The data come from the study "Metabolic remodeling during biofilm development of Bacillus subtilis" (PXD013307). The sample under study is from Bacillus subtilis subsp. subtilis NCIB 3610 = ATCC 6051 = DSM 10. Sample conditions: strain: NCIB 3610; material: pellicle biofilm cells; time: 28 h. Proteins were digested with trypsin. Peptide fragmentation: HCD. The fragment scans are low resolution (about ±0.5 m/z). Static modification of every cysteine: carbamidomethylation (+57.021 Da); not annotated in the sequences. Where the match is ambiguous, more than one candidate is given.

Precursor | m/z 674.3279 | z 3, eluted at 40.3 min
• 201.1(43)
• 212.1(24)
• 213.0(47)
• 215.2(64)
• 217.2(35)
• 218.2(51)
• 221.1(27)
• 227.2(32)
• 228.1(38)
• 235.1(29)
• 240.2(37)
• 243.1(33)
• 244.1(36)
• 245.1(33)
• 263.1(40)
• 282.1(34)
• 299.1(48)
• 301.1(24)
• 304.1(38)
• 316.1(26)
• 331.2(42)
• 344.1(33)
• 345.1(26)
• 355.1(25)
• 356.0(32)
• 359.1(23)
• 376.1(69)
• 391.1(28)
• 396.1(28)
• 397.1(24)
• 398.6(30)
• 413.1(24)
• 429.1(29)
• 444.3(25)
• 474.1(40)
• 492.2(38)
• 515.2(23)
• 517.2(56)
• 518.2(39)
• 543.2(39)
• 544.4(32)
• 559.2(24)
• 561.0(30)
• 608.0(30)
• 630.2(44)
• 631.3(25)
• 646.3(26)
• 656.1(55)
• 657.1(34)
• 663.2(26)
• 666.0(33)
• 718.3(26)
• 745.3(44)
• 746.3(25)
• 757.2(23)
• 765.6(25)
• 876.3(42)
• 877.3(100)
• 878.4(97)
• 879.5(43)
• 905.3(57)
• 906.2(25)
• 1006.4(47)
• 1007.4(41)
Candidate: FDQTPALNQTCDIGEIAK, 99%
Intensity explained: 24% | Protein match: Ribonuclease J2 (rnjB, O31760) | Order taken from the database: F1-D2, P5-Q9, G14-E15, A17-K18
Annotation: 218.2 is y2; 235.1 is a2; 263.1 is b2; 331.2 is y3; 391.1 is b3; 444.3 is b8++ or y8-H2O++; 492.2 is b4; 517.2 is y5; 630.2 is y6; 745.3 is y7; 746.3 is y7 isotope; 765.6 is y14++; 905.3 is y8; 906.2 is y8 isotope; 1006.4 is y9